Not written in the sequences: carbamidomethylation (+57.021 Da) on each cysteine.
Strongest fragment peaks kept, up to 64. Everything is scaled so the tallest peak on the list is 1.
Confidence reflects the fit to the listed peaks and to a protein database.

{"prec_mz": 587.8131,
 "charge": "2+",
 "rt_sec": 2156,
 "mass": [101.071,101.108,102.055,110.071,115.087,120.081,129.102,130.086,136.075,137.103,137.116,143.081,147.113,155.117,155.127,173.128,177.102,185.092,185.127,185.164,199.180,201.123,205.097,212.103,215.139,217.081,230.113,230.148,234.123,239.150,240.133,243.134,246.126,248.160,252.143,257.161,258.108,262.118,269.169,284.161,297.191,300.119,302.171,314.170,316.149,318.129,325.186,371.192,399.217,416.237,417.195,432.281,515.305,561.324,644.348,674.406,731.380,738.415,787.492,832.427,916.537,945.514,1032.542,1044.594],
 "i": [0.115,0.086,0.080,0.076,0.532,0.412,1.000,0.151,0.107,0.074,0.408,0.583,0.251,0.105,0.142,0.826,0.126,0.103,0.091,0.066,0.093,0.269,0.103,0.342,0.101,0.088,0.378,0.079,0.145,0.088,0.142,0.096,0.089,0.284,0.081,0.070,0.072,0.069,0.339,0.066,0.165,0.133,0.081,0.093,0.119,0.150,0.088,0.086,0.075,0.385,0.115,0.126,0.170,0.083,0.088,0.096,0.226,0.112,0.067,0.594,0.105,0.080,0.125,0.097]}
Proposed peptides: {"AASITSEVFNK[Label:13C(6)15N(2)]": "99%"}
Modifications: a heavy SILAC label on K11
Molecular formula: C45[13C]6H83N11[15N]2O18
Monoisotopic mass: 1173.6121 Da
Precursor error: -0.4 ppm
Share of listed intensity explained: 61%
Protein match: FACT complex subunit SPT16 (SUPT16H, Q9Y5B9)
Position in protein: 186-196
Stretches of unproven order: none
Ion assignments: imm(E) (102.055); a2 (115.087); imm(F) (120.081); y1-H2O (137.116); b2 (143.081); y1 (155.127); internal-SI-CO (173.128); internal-SI (201.123); b3-H2O (212.103); internal-IT (215.139); internal-SE (217.081); b3 (230.113); internal-FN-CO (234.123); y2-NH3 (252.143); internal-FN (262.118); y2 (269.169); internal-SIT-H2O (284.161); internal-TSE-H2O (300.119); internal-SIT (302.171); internal-SEV (316.149); internal-TSE (318.129); b4-H2O (325.186); y3 (416.237); internal-TSEV (417.195); y4 (515.305); y5 (644.348); y6 (731.380); y7 (832.427); y8 (945.514); y9 (1032.542)

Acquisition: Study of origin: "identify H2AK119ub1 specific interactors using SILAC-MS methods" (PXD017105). The sample material stems from Homo sapiens. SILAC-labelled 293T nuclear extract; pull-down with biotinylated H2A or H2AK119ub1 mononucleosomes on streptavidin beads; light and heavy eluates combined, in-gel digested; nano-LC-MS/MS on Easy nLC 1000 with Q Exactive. Sample details: strain: HEK293T; material: nuclear extract pull-down; extract: mononucleosome pull-down, in-gel digest; bait: H2AK119ub1 mononucleosome and unmodified H2A mononucleosome mixed. The proteins were cleaved with trypsin. The measurements used Q Exactive as the mass spectrometer and HCD for fragmentation.